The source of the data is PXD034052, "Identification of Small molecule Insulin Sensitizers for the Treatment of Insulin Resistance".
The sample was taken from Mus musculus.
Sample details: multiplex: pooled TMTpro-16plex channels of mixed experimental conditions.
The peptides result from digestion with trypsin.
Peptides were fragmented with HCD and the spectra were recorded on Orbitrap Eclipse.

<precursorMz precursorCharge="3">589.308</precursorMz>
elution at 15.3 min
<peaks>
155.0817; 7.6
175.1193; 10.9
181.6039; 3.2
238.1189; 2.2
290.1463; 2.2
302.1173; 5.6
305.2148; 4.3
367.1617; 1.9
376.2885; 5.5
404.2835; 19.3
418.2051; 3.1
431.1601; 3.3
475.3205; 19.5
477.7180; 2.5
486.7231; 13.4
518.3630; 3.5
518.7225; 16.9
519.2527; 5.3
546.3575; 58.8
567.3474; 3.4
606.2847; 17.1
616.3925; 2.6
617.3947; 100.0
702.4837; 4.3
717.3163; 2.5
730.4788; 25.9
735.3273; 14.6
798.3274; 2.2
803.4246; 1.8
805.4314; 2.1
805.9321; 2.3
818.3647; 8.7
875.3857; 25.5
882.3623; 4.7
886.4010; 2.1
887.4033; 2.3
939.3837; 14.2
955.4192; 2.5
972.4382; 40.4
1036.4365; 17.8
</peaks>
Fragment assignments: 155.0817 -> int PG, 175.1193 -> y1, 290.1463 -> y2, 302.1173 -> int PGM(+15.99), 305.2148 -> intact tag, 376.2885 -> a1, 404.2835 -> b1, 418.2051 -> y3, 431.1601 -> int PGM(+15.99)E, 475.3205 -> b2, 486.7231 -> y9-CH4SO 2+, 518.3630 -> a3, 518.7225 -> y9 2+, 519.2527 -> y4, 546.3575 -> b3, 606.2847 -> y5, 617.3947 -> b4, 702.4837 -> a5, 717.3163 -> y6-H2O, 730.4788 -> b5, 735.3273 -> y6, 818.3647 -> y7-CH4SO, 875.3857 -> y8-CH4SO, 882.3623 -> y7, 939.3837 -> y8, 972.4382 -> y9-CH4SO, 1036.4365 -> y9
ID: (+304.21)-VAAALPGM(+15.99)ESTQDR (confidence 0.99)
PTMs: a TMTpro tag on the N-terminus and oxidation on M8; Elemental formula: C67[13C]7H125N19[15N]2O26S; Calculated monoisotopic mass: 1764.9001 Da; Explained intensity: 94%; Source protein: Ras-related protein Rab-6A (Rab6a, P35279); Taxon: Mus musculus; Measured neutral mass: 1764.902 Da